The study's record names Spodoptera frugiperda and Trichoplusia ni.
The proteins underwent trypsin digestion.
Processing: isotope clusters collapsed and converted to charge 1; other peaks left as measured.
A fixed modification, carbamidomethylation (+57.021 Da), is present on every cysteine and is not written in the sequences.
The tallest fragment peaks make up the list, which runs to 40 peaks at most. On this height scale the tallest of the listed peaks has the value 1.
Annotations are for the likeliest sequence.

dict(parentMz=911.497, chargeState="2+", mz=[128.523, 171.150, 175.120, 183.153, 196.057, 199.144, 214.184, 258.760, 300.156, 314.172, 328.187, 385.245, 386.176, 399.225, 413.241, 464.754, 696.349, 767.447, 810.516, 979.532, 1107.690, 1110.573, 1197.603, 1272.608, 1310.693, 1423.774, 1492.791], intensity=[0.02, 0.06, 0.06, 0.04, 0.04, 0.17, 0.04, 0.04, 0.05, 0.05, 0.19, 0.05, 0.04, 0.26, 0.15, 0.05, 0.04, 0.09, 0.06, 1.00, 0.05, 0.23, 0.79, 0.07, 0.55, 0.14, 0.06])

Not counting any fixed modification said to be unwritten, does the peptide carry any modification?
No, none.

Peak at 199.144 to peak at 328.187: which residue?
Difference 129.043, in line with glutamate (E) (residue mass 129.043).

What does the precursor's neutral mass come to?
The value is 1820.979 Da, the product of (m/z − 1.00728) and 2.

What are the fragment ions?
y9 at 979.532 | y11 at 1197.603 | y12 at 1310.693 | b4 at 399.225 | y10 at 1110.573 | b3 at 328.187 | b2 at 199.144 | VEAI internal at 413.241 | y13 at 1423.774 | y7 at 767.447 | a2 at 171.150 | y1 at 175.120 | AILS internal at 385.245 | VEA internal at 300.156 | EAI internal at 314.172

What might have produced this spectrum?
VVEAILSMPDTAHIAVR
Estimated confidence: fairly high

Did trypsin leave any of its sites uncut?
Count: 0.

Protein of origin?
Transportin-3 (LOC113497709, A0A7E5VXY6, Trichoplusia ni), residues 459 to 475.

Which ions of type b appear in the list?
b2, b3 and b4.